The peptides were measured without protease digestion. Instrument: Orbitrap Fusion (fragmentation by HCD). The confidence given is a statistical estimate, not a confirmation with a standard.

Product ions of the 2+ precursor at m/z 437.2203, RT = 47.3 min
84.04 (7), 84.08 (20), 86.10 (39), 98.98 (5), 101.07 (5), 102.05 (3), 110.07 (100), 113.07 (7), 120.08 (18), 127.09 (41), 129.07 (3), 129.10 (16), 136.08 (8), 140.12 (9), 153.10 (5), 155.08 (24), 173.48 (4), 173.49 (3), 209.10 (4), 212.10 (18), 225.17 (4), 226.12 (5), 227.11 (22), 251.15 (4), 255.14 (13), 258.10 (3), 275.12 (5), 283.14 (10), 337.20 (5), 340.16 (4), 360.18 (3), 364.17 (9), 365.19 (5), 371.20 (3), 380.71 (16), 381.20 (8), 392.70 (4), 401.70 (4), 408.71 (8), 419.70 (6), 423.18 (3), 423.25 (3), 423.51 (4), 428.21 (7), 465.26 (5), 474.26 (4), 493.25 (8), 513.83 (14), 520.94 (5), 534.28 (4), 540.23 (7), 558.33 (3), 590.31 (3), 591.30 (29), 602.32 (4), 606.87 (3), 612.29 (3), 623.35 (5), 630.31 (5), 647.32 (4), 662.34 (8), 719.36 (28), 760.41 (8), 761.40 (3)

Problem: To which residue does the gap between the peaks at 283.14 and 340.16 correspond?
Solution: The distance between the peaks is 57.02, which fits the residue mass of glycine (G), 57.02.

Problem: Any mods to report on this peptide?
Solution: No, none to report.

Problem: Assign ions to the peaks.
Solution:
227.11,y2 +HA
364.17,y3 +H
534.28,y5 +GL
591.30,y6 +G
662.34,y7 +A
719.36,y8 +G
360.18,y8^2
408.71,y9^2 +P
155.08,b2 +GP
212.10,b3 +G
283.14,b4 +A
340.16,b5 +G
647.32,b8 +GLH
392.70,b9^2 +H
209.10,y2-18
127.09,a2
255.14,a4
428.21,precursor-18^2
101.07,GA-28 internal
129.07,GA internal
226.12,PGA internal
251.15,LH internal
275.12,HH internal
365.19,GGLH internal
86.10,immonium L/I
110.07,immonium H

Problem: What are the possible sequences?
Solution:
* GPGAGGLHHA (prob. 99%)

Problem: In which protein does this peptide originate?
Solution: Zinc finger protein ZIC 2 (ZIC2, O95409), residues 140 to 149.

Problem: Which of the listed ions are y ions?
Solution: y2, y3, y5, y6, y7, y8 and y9.